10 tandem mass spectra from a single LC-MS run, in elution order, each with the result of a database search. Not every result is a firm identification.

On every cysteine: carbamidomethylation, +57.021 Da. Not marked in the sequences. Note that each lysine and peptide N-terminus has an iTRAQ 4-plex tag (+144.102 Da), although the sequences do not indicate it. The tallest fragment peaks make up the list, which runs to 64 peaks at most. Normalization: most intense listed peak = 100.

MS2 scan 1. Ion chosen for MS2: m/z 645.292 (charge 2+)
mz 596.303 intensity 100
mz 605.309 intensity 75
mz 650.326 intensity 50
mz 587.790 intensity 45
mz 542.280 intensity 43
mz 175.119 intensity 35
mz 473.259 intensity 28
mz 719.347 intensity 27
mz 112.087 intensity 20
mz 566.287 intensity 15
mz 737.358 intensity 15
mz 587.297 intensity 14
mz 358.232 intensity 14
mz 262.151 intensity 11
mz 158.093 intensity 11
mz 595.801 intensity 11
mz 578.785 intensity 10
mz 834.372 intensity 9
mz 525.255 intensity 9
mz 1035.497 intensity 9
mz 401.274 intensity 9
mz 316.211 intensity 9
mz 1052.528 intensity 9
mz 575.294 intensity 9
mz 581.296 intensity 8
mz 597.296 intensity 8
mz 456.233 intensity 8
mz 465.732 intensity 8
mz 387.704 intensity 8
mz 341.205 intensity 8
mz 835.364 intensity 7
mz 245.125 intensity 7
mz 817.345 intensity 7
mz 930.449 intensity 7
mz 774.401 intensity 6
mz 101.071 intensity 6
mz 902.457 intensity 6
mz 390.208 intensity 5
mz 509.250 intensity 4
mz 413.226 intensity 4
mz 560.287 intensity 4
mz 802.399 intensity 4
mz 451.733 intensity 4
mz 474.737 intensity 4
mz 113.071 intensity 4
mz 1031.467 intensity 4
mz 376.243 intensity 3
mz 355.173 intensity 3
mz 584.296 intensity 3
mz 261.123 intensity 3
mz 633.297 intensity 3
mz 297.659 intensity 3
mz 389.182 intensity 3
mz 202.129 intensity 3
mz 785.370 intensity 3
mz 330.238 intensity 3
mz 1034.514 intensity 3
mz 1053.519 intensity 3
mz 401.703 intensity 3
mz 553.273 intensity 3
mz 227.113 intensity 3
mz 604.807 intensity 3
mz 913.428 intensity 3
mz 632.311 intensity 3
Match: GRDS[+79.9663]PYQSR
How sure: confident, 99%
Ion assignments: 101.071 Q immonium, 112.087 R-NH3 immonium, 158.093 y1-NH3, 175.119 y1, 202.129 b1, 245.125 y2-NH3, 261.123 internal PY, 262.151 y2, 330.238 a2, 341.205 b2-NH3, 358.232 b2, 389.182 internal PYQ, 390.208 y3, 401.703 b6-H3PO4^2, 456.233 b3-NH3, 465.732 b7-H3PO4^2, 473.259 b3, 509.250 b8-H3PO4^2, 542.280 b4-H3PO4, 553.273 y4, 596.303 precursor-H3PO4^2, 632.311 y5-H2O, 633.297 y5-NH3, 650.326 y5, 719.347 y6-H3PO4, 802.399 b6-H3PO4, 834.372 y7-H3PO4, 930.449 b7-H3PO4

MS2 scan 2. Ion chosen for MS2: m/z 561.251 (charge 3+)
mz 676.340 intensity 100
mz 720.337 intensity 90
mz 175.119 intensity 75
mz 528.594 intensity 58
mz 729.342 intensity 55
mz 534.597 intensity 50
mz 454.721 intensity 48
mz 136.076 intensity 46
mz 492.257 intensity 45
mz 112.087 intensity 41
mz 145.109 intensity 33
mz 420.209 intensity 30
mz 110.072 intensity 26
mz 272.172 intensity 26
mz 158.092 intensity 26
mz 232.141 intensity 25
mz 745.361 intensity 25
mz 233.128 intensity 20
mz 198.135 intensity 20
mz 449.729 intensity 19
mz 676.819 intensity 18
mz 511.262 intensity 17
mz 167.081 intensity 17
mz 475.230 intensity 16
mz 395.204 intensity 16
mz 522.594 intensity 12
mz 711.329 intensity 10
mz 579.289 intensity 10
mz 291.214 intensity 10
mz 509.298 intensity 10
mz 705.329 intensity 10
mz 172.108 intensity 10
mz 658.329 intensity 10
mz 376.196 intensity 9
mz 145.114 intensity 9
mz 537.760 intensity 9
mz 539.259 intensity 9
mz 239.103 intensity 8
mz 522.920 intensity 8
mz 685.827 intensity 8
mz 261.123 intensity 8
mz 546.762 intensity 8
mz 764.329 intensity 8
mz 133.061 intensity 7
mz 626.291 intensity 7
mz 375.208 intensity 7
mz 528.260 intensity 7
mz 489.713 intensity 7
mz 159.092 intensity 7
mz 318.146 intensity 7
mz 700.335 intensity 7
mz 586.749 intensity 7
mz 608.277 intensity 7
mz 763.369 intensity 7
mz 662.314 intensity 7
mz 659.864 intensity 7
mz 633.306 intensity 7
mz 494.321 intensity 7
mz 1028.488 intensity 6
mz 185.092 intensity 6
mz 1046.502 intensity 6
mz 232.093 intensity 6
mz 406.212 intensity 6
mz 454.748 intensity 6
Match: SGSYSGRS[+79.9663]PSPYGR
How sure: confident, 99%
Ion assignments: 112.087 R-NH3 immonium, 136.076 Y immonium, 145.109 intact tag, 158.092 y1-NH3, 167.081 internal PS-H2O, 175.119 y1, 185.092 internal PS, 232.141 b1, 233.128 internal PY-CO, 261.123 internal PY, 318.146 internal PYG, 376.196 b3, 395.204 y3, 420.209 b7^2, 454.721 b8-H3PO4^2, 475.230 y4-NH3, 492.257 y4, 511.262 a4, 528.594 precursor-H3PO4^3, 539.259 b4, 546.762 b10-H3PO4^2, 579.289 y5, 586.749 b10-H2O^2, 608.277 b5-H2O, 626.291 b5, 658.329 y6-H2O, 676.340 y6, 676.819 b12-H3PO4^2, 705.329 b13-H3PO4^2, 745.361 y7-H3PO4

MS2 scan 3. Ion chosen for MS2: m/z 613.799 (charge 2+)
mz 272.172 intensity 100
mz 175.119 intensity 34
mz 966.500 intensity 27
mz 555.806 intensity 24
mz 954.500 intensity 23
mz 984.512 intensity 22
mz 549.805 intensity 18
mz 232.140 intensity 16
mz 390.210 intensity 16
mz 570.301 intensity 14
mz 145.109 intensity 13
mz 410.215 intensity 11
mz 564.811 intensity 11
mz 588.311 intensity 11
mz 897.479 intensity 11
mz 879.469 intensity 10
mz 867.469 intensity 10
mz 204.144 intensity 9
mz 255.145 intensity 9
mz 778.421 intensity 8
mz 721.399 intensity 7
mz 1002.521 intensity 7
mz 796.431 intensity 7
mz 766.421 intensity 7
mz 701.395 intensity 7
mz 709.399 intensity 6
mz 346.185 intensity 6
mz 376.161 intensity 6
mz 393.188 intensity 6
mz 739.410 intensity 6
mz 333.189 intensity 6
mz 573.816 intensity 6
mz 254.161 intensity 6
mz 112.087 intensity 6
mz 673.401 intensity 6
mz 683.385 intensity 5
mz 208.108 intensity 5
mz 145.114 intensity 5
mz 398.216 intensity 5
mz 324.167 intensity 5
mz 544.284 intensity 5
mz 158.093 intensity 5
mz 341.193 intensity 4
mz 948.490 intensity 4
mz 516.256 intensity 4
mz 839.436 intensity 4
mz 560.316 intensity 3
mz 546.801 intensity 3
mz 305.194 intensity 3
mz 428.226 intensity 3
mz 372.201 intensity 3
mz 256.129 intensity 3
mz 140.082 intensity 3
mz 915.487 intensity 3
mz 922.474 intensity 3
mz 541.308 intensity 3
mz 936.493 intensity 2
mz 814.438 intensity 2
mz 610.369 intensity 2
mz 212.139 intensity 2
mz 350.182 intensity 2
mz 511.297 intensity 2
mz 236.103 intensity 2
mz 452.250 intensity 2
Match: STGPTLSS[+79.9663]PR
How sure: confident, 99%
Ion assignments: 112.087 R-NH3 immonium, 145.109 intact tag, 158.093 y1-NH3, 175.119 y1, 204.144 a1, 232.140 b1, 254.161 y2-H2O, 255.145 y2-NH3, 256.129 internal TGP, 272.172 y2, 305.194 a2, 333.189 b2, 341.193 y3-H3PO4, 372.201 b3-H2O, 390.210 b3, 428.226 y4-H3PO4, 541.308 y5-H3PO4, 560.316 a5, 564.811 precursor-H3PO4^2, 570.301 b5-H2O, 588.311 b5, 673.401 a6, 683.385 b6-H2O, 701.395 b6, 739.410 y7-H3PO4, 796.431 y8-H3PO4, 897.479 y9-H3PO4, 954.500 b9-H3PO4

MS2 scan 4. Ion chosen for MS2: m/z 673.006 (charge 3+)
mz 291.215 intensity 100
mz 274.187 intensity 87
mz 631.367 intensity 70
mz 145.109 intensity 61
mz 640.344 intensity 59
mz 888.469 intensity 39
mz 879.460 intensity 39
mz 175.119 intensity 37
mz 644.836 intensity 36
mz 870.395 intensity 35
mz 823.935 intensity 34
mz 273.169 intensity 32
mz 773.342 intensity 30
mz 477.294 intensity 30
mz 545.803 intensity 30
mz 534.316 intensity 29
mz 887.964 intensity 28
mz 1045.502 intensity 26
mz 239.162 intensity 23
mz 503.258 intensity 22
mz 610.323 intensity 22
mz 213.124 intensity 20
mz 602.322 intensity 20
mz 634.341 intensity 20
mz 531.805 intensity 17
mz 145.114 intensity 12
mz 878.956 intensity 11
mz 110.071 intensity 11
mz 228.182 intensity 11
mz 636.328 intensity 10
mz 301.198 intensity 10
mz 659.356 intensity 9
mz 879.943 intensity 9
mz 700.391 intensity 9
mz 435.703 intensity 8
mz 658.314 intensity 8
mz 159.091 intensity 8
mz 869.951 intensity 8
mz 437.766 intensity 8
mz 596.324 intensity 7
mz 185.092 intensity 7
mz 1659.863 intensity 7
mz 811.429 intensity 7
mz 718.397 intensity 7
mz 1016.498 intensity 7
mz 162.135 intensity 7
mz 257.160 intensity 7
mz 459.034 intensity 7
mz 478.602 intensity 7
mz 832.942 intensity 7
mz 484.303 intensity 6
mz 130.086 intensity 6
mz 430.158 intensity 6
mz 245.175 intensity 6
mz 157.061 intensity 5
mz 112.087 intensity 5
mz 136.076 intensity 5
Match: QTEVKSEES[+79.9663]PGWK
How sure: confident, 99%
Ion assignments: 145.109 intact tag, 159.091 W immonium, 245.175 a1, 273.169 b1, 274.187 y1-NH3, 291.215 y1, 437.766 b5^2, 477.294 y2, 503.258 b3, 534.316 y3, 545.803 b7^2, 602.322 b4, 610.323 b8^2, 631.367 y4, 640.344 precursor-H3PO4^3, 644.836 b9-H3PO4^2, 659.356 y9-H3PO4^2, 700.391 y5-H3PO4, 823.935 y12-H3PO4^2, 1045.502 y8-H3PO4

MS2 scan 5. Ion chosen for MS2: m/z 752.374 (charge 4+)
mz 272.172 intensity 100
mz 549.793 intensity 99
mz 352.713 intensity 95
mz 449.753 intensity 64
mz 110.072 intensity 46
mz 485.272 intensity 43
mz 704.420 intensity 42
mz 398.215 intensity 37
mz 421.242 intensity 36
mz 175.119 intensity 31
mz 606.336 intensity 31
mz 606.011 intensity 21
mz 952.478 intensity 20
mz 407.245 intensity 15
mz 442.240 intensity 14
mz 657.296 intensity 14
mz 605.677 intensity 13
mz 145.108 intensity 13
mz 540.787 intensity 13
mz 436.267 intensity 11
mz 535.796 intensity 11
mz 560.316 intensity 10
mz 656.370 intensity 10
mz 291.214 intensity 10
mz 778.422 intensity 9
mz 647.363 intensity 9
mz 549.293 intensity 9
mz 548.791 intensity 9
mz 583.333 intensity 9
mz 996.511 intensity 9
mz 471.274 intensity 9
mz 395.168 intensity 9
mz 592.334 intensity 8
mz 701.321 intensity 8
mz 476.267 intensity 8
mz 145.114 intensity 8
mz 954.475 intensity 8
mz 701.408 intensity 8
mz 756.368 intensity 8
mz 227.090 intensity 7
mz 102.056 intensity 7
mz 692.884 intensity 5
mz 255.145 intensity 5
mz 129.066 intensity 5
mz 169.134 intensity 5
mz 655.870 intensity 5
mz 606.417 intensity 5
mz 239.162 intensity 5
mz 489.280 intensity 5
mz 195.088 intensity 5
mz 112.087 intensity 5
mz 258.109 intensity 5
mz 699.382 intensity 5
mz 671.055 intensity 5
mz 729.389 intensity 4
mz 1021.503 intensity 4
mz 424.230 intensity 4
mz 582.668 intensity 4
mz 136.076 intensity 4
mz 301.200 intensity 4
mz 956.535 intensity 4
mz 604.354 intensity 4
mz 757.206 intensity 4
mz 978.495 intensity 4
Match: AKTDHGAEIVYKS[+79.9663]PVVSGDTS[+79.9663]PR
How sure: leaning, 70%
Other candidates: AKTDHGAEIVY[+79.9663]KSPVVSGDTS[+79.9663]PR - doubtful, 20%
Ion assignments (top candidate): 102.056 E immonium, 110.072 H immonium, 112.087 R-NH3 immonium, 129.066 internal GA, 136.076 Y immonium, 145.108 intact tag, 175.119 y1, 195.088 internal HG, 255.145 y2-NH3, 258.109 internal GAE, 272.172 y2, 352.713 b4^2, 395.168 internal HGAE, 421.242 b5^2, 436.267 internal YK, 442.240 y4-H3PO4, 449.753 b6^2, 476.267 b7-H2O^2, 485.272 b7^2, 489.280 internal KTD, 540.787 b8-H2O^2, 549.793 b8^2, 582.668 b12^3, 606.336 b9^2, 647.363 b10-NH3^2, 655.870 b10^2, 701.321 y7-H3PO4, 704.420 b4, 956.535 b14-H3PO4^2, 996.511 y10-H3PO4

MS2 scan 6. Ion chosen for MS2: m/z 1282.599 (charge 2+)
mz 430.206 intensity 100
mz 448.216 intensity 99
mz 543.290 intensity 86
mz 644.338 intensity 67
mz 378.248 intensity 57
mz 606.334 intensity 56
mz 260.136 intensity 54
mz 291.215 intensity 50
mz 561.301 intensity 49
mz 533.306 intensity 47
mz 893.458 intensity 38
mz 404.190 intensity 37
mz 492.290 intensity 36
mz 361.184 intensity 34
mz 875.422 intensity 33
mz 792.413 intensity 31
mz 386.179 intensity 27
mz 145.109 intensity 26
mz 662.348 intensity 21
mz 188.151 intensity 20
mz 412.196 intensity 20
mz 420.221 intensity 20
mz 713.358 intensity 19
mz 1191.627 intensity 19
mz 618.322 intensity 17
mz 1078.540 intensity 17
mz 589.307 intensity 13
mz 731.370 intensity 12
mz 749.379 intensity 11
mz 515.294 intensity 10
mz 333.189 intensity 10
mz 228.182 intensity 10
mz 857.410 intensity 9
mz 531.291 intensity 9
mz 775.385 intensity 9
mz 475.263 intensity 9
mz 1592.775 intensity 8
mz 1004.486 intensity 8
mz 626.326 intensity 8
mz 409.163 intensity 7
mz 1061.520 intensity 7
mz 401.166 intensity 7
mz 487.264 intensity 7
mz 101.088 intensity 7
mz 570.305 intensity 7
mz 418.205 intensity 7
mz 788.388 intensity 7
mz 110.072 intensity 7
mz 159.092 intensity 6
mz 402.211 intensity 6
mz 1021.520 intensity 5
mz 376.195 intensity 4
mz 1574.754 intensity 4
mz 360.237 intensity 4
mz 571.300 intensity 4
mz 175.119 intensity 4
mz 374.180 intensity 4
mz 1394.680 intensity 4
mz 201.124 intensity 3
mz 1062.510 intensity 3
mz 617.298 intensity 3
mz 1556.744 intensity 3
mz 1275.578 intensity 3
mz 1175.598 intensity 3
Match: DTSLTSGS[+79.9663]PTSDLGQTWNNSK
How sure: fairly confident, 90%
Ion assignments: 145.109 intact tag, 159.092 W immonium, 201.124 internal SL, 260.136 b1, 291.215 y1, 333.189 a2, 360.237 y2-H2O, 361.184 b2, 378.248 y2, 401.166 internal PTSD, 420.221 a3, 430.206 b3-H2O, 448.216 b3, 475.263 y3-NH3, 492.290 y3, 533.306 a4, 543.290 b4-H2O, 561.301 b4, 589.307 y4-NH3, 606.334 y4, 644.338 b5-H2O, 662.348 b5, 731.370 b6-H2O, 749.379 b6, 775.385 y5-NH3, 788.388 b7-H2O, 792.413 y5, 875.422 b8-H3PO4, 893.458 y6, 1004.486 y7-NH3, 1021.520 y7, 1061.520 y8-NH3, 1078.540 y8, 1191.627 y9, 1275.578 b12-H3PO4, 1574.754 y13-NH3

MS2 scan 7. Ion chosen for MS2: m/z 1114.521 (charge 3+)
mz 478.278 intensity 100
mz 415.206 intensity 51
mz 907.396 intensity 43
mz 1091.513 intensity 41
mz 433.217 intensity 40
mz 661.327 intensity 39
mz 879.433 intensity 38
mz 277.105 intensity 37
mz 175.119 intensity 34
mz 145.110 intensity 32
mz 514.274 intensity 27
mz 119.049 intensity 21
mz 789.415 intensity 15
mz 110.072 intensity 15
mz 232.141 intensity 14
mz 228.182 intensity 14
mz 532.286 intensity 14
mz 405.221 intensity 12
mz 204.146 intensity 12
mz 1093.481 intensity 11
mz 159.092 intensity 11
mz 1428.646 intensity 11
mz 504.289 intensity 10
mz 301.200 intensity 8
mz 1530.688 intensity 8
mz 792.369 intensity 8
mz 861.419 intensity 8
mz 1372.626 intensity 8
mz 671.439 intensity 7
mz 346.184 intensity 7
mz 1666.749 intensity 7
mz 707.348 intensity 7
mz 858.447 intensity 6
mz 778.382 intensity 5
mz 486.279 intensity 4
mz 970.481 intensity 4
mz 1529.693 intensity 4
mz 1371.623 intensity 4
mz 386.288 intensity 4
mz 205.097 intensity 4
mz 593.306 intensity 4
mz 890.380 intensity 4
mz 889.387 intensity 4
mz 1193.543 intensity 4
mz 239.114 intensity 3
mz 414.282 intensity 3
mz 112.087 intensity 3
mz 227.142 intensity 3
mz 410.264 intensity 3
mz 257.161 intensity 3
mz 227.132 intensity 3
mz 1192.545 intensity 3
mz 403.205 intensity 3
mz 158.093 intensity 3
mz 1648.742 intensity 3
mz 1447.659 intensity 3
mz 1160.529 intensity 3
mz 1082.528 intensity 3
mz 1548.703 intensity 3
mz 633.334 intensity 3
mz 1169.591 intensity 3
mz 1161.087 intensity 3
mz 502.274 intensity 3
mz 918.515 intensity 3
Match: SNSVEMDWVLKHTGPNS[+79.9663]PDTANDGFVR
How sure: confident, 99%
Ion assignments: 110.072 H immonium, 112.087 R-NH3 immonium, 145.110 intact tag, 158.093 y1-NH3, 159.092 W immonium, 175.119 y1, 204.146 a1, 205.097 internal GF, 232.141 b1, 239.114 internal HT, 257.161 y2-NH3, 346.184 b2, 386.288 internal LK, 405.221 a3, 410.264 internal KH, 415.206 b3-H2O, 433.217 b3, 478.278 y4, 504.289 a4, 514.274 b4-H2O, 532.286 b4, 593.306 y5, 633.334 a5, 661.327 b5, 671.439 internal WVLK, 707.348 y6, 778.382 y7, 789.415 b11^2, 792.369 b6, 861.419 y8-H2O, 879.433 y8, 889.387 b7-H2O, 907.396 b7, 1091.513 y10, 1093.481 b8, 1160.529 y11-H3PO4, 1192.545 b9, 1193.543 b9+i, 1371.623 y13-H3PO4, 1428.646 y14-H3PO4, 1529.693 y15-H3PO4, 1666.749 y16-H3PO4

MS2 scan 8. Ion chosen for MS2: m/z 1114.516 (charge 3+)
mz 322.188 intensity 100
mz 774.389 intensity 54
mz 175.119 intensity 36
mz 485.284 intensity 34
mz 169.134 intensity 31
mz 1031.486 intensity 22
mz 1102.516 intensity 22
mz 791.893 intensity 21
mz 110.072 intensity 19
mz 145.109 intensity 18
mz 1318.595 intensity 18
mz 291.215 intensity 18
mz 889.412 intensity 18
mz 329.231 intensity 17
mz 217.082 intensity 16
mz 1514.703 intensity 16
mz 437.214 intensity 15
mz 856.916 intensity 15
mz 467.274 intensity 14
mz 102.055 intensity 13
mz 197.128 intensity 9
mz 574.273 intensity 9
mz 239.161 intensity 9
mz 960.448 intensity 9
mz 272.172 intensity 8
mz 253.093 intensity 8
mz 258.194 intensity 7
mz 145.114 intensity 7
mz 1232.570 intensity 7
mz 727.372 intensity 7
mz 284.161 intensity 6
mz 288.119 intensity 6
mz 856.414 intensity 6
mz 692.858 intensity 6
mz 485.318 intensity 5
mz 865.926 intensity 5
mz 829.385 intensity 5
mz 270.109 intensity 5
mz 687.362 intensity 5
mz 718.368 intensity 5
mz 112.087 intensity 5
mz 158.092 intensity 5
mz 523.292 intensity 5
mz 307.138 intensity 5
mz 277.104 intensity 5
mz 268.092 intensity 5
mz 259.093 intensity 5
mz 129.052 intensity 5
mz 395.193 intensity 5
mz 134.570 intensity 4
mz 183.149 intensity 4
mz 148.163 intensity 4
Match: LASS[+79.9663]PSRTELESSEEPVSEAAADSLHDFR
How sure: leaning, 65%
Other candidates: LAS[+79.9663]SPSRTELESSEEPVSEAAADSLHDFR - doubtful, 10%; LASSPS[+79.9663]RTELESSEEPVSEAAADSLHDFR - doubtful, 10%; LASSPSRT[+79.9663]ELESSEEPVSEAAADSLHDFR - doubtful, 5%
Ion assignments (top candidate): 102.055 E immonium, 110.072 H immonium, 112.087 R-NH3 immonium, 145.109 intact tag, 158.092 y1-NH3, 169.134 internal PV-CO, 175.119 y1, 197.128 internal PV, 217.082 internal ES, 253.093 internal HD, 258.194 b1, 259.093 internal EE, 270.109 internal SEA-H2O, 284.161 internal PVS, 288.119 internal SEA, 322.188 y2, 329.231 b2, 437.214 y3, 485.284 b4-H3PO4, 574.273 y4, 687.362 y5, 692.858 b12-H3PO4^2, 774.389 y6, 889.412 y7, 960.448 y8, 1031.486 y9, 1102.516 y10, 1318.595 y12, 1514.703 y14

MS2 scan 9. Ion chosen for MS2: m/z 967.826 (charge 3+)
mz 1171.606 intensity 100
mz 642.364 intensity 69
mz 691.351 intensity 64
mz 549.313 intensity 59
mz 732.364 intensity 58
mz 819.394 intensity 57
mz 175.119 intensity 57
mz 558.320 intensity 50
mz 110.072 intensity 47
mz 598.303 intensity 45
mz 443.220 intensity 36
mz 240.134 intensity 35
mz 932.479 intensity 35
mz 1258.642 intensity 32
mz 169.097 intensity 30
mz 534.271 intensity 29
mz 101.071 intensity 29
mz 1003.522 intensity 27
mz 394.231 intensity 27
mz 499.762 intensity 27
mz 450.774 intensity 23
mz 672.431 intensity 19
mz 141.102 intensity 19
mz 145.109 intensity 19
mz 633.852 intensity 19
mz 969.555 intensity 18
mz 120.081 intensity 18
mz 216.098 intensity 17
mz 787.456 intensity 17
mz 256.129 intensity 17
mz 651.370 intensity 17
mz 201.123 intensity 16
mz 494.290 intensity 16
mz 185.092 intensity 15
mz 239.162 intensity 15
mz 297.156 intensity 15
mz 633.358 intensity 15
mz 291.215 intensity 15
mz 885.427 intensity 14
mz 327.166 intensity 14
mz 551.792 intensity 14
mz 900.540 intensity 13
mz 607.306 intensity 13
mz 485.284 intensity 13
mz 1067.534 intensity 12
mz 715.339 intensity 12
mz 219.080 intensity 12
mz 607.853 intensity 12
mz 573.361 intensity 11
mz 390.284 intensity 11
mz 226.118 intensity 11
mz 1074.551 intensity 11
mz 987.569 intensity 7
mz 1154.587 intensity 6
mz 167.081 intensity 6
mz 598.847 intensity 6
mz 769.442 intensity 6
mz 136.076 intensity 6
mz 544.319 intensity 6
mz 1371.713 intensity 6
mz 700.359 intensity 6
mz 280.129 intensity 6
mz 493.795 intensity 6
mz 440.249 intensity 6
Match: KSS[+79.9663]VDLSQVSMLSPAALSPASSSQR
How sure: tentative, 60%
Other candidates: KS[+79.9663]SVDLSQVSMLSPAALSPASSSQR - doubtful, 35%
Ion assignments (top candidate): 101.071 Q immonium, 141.102 internal PA-CO, 145.109 intact tag, 167.081 internal SP-H2O, 169.097 internal PA, 175.119 y1, 185.092 internal SP, 201.123 internal LS, 216.098 internal SQ, 219.080 internal SM, 240.134 internal PAA, 256.129 internal SPA, 327.166 b3-H2O^2, 394.231 b5-H3PO4^2, 440.249 internal PAALS, 443.220 b5^2, 450.774 b6-H3PO4^2, 494.290 b7-H3PO4^2, 499.762 b6^2, 534.271 b7-H2O^2, 558.320 b8-H3PO4^2, 573.361 b3-H3PO4, 598.303 b8-H2O^2, 607.306 b8^2, 607.853 b9-H3PO4^2, 651.370 b10-H3PO4^2, 672.431 b4-H3PO4, 691.351 b10-H2O^2, 700.359 b10^2, 715.339 y7-NH3, 732.364 y7, 787.456 b5-H3PO4, 819.394 y8, 885.427 b5, 900.540 b6-H3PO4, 932.479 y9, 987.569 b7-H3PO4, 1003.522 y10, 1067.534 b7-H2O, 1074.551 y11, 1154.587 y12-NH3, 1171.606 y12, 1258.642 y13, 1371.713 y14

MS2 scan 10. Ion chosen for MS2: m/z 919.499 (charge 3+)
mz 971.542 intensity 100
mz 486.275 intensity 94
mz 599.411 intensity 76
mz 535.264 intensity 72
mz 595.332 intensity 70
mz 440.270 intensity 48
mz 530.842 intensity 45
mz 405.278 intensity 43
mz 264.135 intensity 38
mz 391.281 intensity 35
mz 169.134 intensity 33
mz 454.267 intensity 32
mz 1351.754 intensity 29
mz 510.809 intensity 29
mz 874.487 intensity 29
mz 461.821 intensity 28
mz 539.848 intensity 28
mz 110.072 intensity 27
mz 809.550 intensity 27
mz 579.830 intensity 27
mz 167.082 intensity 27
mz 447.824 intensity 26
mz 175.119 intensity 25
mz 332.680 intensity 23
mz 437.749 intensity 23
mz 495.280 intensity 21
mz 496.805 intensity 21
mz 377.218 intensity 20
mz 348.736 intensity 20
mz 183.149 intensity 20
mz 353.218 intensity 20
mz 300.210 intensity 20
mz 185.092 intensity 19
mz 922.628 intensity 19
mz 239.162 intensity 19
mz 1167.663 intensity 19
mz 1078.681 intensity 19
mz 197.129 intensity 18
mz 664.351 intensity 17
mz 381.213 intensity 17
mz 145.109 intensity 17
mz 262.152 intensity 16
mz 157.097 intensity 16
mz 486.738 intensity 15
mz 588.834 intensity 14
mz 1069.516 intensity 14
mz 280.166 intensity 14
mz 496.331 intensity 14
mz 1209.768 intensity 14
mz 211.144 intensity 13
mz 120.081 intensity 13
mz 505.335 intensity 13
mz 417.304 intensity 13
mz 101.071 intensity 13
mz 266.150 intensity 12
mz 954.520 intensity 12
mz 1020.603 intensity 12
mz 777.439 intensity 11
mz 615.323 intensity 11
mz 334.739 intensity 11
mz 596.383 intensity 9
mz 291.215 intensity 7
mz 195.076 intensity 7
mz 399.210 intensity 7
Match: KLS[+79.9663]PLISSLPSPVPPLS[+79.9663]PVHSR
How sure: confident, 99%
Ion assignments: 110.072 H immonium, 145.109 intact tag, 157.097 internal PS-CO, 167.082 internal PS-H2O, 169.134 internal PV-CO, 175.119 y1, 183.149 internal PL-CO, 185.092 internal PS, 197.129 internal PV, 211.144 internal PL, 262.152 y2, 300.210 b3-H3PO4^2, 332.680 y6-H3PO4^2, 348.736 b4-H3PO4^2, 381.213 internal PSPV, 399.210 y3, 405.278 b5-H3PO4^2, 417.304 b1, 437.749 y8-H3PO4^2, 454.267 b5^2, 461.821 b6-H3PO4^2, 486.275 y9-H3PO4^2, 486.738 y8^2, 505.335 b7-H3PO4^2, 510.809 b6^2, 535.264 y9^2, 588.834 b8-H2O^2, 595.332 y5, 599.411 b3-H3PO4, 664.351 y6-H3PO4, 777.439 y7-H3PO4, 809.550 b5-H3PO4, 874.487 y8-H3PO4, 922.628 b6-H3PO4, 971.542 y9-H3PO4, 1020.603 b6, 1069.516 y9, 1167.663 y11-H3PO4, 1351.754 y13-H3PO4

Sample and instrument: The sample analysed here came from Mus musculus. Sample conditions: material: primary astrocytes; extract: singly phosphorylated peptides; fraction: 2. Enzyme: trypsin. Spectra from Q Exactive.